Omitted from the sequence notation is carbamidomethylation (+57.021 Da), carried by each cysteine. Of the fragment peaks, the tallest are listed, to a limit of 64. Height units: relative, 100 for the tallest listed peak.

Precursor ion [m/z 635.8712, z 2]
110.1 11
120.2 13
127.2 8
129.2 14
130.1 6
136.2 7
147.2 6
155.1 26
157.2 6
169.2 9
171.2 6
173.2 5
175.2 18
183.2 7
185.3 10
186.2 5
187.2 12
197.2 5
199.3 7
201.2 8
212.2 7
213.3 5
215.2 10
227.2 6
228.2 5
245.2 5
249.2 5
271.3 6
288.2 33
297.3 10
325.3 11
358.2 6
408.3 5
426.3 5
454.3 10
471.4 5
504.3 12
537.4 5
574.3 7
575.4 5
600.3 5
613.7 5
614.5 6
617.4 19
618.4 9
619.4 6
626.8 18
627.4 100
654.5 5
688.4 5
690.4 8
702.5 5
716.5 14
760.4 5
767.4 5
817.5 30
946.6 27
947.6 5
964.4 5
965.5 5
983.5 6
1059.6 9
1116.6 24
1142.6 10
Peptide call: [Delta:H(2)C(2)]-KGIETVLSELR
Probability: 0.80
Close rivals: anything else, probability 0.20
Precursor neutral mass: 1269.728 Da
Annotation:
110.1 11 ?
120.2 13 ?
127.2 8 a1+
129.2 14 ?
130.1 6 ?
136.2 7 ?
147.2 6 ?
155.1 26 b1+
157.2 6 y1-H2O+
169.2 9 ?
171.2 6 ?
173.2 5 ?
175.2 18 y1+
183.2 7 ?
185.3 10 ?
186.2 5 ?
187.2 12 ?
197.2 5 ?
199.3 7 ?
201.2 8 ?
212.2 7 b2+
213.3 5 ?
215.2 10 ?
227.2 6 ?
228.2 5 ?
245.2 5 ?
249.2 5 ?
271.3 6 y2-NH3+
288.2 33 y2+
297.3 10 a3+
325.3 11 b3+
358.2 6 ?
408.3 5 ?
426.3 5 a4+
454.3 10 b4+
471.4 5 ?
504.3 12 y4+
537.4 5 b5-H2O+
574.3 7 ?
575.4 5 ?
600.3 5 y5-NH3+
613.7 5 ?
614.5 6 ?
617.4 19 y5+
618.4 9 y5+ isotope
619.4 6 ?
626.8 18 parent-H2O++
627.4 100 ?
654.5 5 b6+
688.4 5 ?
690.4 8 ?
702.5 5 ?
716.5 14 y6+
760.4 5 ?
767.4 5 b7+
817.5 30 y7+
946.6 27 y8+
947.6 5 y8+ isotope
964.4 5 ?
965.5 5 b9-H2O+
983.5 6 b9+
1059.6 9 y9+
1116.6 24 y10+
1142.6 10 ?

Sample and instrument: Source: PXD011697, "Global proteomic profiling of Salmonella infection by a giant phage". The analysed material came from Salmonella phage SPN3US. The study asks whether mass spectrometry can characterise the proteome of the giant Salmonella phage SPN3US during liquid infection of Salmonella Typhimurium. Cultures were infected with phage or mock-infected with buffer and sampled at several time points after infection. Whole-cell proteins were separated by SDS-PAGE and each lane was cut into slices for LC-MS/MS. Experimental condition: material: cells; medium: M9CA medium with glucose. Cleavage enzyme: trypsin. The measurements were made on Orbitrap Fusion Lumos. The fragment scans are low resolution (about ±0.5 m/z).